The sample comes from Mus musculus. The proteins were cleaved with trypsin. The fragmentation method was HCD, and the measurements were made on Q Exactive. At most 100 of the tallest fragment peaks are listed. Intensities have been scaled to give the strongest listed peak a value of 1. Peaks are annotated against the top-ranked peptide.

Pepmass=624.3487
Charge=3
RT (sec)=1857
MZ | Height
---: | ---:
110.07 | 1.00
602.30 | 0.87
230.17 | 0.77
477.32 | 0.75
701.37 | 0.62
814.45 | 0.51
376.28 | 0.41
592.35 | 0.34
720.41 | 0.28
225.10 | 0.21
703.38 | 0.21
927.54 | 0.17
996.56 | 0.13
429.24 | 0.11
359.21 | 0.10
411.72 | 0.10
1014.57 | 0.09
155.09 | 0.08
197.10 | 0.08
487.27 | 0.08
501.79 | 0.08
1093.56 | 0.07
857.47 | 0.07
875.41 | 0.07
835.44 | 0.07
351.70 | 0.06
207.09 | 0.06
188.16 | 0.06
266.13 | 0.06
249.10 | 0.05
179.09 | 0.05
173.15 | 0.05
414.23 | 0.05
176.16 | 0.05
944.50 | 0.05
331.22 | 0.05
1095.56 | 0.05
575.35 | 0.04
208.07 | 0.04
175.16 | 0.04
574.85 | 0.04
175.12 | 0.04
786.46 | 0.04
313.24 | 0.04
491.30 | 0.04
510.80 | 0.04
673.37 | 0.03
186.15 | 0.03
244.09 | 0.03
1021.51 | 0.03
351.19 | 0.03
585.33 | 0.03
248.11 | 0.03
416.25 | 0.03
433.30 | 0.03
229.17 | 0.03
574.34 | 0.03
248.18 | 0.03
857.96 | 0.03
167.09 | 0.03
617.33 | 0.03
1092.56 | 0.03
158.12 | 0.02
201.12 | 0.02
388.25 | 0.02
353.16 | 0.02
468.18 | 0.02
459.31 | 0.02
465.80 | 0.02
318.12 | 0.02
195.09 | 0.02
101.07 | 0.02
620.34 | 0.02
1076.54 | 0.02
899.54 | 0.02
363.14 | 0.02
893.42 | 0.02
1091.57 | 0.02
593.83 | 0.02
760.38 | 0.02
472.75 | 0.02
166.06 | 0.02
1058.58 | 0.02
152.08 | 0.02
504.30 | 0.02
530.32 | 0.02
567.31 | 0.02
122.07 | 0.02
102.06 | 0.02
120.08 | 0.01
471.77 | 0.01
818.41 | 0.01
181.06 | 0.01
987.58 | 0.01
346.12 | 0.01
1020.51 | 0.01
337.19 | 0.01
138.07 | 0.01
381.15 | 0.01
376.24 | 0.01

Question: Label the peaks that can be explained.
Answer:
mz,ion
376.28,y1
477.32,y2
592.35,y3
720.41,y4
857.47,y5
429.24,y5^2
944.50,y6
472.75,y6^2
359.21,b1
487.27,b2
602.30,b3
701.37,b4
814.45,b5
927.54,b6
1014.57,b7
459.31,y2-H2O
574.34,y3-H2O
703.38,y4-NH3
351.70,y4-H2O^2
996.56,b7-H2O
567.31,b8-H2O^2
331.22,a1
673.37,a4
786.46,a5
899.54,a6
197.10,int. SH-CO
201.12,int. LS
207.09,int. SH-H2O
225.10,int. SH
244.09,int. QD
266.13,int. HQ
353.16,int. SHQ
381.15,int. HQD
468.18,int. SHQD
101.07,immonium Q
102.06,immonium E
110.07,immonium H
230.17,intact tag

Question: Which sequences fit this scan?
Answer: (+229.16)-EQDVLLSHQDTK(+229.16)
Posterior probability: 99%